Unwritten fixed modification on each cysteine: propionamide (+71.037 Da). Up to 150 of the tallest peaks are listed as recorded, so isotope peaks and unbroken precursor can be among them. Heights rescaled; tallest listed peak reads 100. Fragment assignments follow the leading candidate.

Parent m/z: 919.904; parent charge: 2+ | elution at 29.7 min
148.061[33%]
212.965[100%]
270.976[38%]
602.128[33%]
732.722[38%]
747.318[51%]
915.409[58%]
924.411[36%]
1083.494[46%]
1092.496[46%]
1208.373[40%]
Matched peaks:
148.061	y1
747.318	y7
915.409	y9
1083.494	y11
924.411	b10
1092.496	b12
Match: AGEAPSENPAPAPEQSSAE
Chance of being right: 60%
Alternative assignments: other (prob. 40%)
Observed mass: 1837.793 Da

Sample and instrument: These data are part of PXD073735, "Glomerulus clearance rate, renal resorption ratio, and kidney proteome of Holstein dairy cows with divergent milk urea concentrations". Sample source (organism): Bos taurus. The sample: strain: German Holstein; material: kidney cortex and medulla; medium: total mixed ration, 15% crude protein. Proteins were digested with trypsin. For these measurements the instrument was Q Exactive HF.